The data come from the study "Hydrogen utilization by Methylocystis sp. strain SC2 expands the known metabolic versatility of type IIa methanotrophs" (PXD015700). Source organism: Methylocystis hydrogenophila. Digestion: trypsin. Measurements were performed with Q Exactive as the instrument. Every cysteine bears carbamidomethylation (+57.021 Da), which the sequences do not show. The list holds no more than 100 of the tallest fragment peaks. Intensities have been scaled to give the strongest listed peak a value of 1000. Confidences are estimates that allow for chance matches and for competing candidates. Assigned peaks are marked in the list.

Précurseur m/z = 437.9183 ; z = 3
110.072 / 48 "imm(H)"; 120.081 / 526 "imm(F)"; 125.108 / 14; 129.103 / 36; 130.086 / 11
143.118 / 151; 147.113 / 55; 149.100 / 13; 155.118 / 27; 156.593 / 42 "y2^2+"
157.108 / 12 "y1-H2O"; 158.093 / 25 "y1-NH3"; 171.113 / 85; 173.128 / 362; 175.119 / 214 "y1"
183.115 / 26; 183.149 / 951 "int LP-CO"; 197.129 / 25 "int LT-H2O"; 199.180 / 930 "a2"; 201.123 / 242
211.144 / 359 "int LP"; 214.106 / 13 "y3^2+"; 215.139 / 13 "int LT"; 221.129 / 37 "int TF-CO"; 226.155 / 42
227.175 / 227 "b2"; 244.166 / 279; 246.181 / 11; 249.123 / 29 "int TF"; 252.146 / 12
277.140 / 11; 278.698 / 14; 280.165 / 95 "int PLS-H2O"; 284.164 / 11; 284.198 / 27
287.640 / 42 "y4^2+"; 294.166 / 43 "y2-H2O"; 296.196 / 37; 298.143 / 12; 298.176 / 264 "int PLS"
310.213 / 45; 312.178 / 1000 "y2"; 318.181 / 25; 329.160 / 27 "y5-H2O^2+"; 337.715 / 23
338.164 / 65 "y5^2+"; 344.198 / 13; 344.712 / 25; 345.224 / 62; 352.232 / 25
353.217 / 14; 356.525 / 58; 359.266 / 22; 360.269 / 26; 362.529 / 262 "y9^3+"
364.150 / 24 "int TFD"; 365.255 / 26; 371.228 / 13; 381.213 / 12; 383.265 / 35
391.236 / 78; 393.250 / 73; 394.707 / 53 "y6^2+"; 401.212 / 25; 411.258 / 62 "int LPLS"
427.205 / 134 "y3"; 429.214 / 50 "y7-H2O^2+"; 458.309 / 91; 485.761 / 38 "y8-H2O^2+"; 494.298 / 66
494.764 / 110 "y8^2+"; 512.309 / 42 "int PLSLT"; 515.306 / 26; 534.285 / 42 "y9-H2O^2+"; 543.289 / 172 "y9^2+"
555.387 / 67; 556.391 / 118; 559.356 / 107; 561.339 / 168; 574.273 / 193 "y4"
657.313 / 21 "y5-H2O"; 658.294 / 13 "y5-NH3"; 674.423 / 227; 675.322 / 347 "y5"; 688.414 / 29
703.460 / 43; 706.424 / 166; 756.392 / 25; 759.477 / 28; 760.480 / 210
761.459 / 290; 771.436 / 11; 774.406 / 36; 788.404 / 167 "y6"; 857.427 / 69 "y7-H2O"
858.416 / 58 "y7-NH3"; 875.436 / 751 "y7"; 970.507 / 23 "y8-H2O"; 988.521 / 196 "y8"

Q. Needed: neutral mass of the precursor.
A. Mass (neutral) 1310.733 Da, computed as (m/z − 1.00728) × 3.

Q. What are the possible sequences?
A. ILPLSLTFDHR (85%); else IIPLSLTFDHR (15%)
The I/L forms fit the peaks equally well.
Likely interfering peptide: LSLGLFPK, charge 2, m/z 437.77; its peaks: y1 = 147.11; b2 = 201.12; y2 = 244.17; b4 = 371.23; y3 = 391.24; y5 = 561.34; y6 = 674.42; y7 = 761.46